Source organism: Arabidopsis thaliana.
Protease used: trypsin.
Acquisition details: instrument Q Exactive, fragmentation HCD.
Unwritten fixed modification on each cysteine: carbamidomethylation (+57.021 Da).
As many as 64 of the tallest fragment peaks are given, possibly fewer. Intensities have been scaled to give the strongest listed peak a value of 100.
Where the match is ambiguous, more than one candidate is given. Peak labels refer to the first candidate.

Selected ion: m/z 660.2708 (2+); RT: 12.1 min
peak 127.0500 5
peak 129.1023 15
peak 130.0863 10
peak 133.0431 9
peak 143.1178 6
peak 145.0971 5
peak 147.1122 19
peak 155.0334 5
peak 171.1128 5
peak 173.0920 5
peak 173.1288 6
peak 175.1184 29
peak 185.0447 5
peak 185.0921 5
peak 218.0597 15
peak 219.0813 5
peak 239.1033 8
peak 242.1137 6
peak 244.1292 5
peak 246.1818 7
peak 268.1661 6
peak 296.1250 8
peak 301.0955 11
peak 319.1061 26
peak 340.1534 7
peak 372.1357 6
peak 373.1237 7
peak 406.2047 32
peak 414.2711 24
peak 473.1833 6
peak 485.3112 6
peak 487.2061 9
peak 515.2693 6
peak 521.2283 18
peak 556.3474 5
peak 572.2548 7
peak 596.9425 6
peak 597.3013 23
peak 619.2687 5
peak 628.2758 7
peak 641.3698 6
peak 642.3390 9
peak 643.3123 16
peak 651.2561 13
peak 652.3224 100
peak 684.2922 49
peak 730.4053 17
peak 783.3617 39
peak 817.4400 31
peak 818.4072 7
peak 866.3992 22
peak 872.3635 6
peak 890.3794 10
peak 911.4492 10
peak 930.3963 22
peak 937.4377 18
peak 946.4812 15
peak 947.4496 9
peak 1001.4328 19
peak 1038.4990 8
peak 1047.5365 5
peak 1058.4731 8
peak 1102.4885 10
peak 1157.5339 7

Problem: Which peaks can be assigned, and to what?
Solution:
175.12	y1
406.20	y4
521.23	y5
684.29	y6
783.36	y7
930.40	y8
1001.43	y9
1102.49	y10
218.06	b2
319.11	b3
866.40	y8-CH4SO
937.44	y9-CH4SO
301.10	b3-H2O
372.14	b4-H2O
473.18	b5-CH4SO
133.04	a1

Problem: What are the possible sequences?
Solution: CGTAM[+15.9949]VYDSGSR
Estimated probability: 0.99

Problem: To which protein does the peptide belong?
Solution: PGR5-like protein 1A, chloroplastic (PGRL1A, Q8H112), residues 303 to 314 (not unique: other genes encoding it, 1).

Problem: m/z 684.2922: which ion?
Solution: m/z: 684.2922 | Ion: y6 | Description: the last 6 residues (YDSGSR), charge 1+

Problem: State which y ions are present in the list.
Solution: y1, y4, y5, y6, y7, y8, y9 and y10.